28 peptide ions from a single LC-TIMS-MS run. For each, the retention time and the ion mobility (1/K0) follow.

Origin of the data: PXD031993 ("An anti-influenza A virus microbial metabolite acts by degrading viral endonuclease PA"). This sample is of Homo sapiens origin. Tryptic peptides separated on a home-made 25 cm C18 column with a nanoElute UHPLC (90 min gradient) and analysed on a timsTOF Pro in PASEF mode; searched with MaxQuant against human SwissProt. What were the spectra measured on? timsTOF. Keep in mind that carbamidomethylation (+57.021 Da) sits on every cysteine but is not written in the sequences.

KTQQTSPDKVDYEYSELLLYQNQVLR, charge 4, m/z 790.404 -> 1/K0 1.031, RT 62.8 min
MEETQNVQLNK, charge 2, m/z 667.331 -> 1/K0 0.953, RT 15.3 min
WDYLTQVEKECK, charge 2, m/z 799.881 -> 1/K0 1.111, RT 40.3 min
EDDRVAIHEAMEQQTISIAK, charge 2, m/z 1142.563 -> 1/K0 1.255, RT 39.5 min
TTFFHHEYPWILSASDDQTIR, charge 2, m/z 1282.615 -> 1/K0 1.339, RT 60.3 min
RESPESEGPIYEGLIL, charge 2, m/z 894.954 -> 1/K0 1.079, RT 70.8 min
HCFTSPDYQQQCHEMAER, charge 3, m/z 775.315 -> 1/K0 0.918, RT 17.9 min
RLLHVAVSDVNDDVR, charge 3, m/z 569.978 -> 1/K0 0.855, RT 27.6 min
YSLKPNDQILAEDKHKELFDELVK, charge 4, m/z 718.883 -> 1/K0 0.957, RT 50.3 min
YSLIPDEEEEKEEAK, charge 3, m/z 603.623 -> 1/K0 0.880, RT 31.8 min
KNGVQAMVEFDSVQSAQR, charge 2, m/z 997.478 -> 1/K0 1.167, RT 40.7 min
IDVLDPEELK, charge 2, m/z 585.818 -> 1/K0 0.940, RT 52.3 min
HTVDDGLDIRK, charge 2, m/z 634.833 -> 1/K0 0.960, RT 13.2 min
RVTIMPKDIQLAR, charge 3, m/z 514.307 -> 1/K0 0.855, RT 34.1 min
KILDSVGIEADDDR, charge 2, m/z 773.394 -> 1/K0 1.045, RT 31.9 min
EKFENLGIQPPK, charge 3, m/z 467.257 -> 1/K0 0.770, RT 33.6 min
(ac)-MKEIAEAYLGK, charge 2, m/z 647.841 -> 1/K0 0.977, RT 33.6 min
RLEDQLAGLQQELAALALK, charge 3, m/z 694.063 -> 1/K0 0.959, RT 85.0 min
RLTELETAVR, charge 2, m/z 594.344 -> 1/K0 0.917, RT 22.8 min
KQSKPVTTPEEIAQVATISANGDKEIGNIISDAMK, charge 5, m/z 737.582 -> 1/K0 0.935, RT 72.7 min
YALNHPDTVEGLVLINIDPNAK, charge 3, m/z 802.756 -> 1/K0 0.955, RT 72.5 min
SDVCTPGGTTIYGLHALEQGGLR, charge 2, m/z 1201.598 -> 1/K0 1.279, RT 58.1 min
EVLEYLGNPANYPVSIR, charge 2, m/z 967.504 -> 1/K0 1.162, RT 68.5 min
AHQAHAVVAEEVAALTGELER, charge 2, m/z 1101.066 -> 1/K0 1.257, RT 60.8 min
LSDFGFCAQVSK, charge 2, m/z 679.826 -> 1/K0 0.974, RT 45.3 min
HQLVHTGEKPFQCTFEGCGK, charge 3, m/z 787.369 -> 1/K0 1.013, RT 22.4 min
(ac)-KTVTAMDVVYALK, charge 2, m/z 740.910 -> 1/K0 1.047, RT 68.4 min
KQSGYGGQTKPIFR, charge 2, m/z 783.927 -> 1/K0 1.048, RT 12.4 min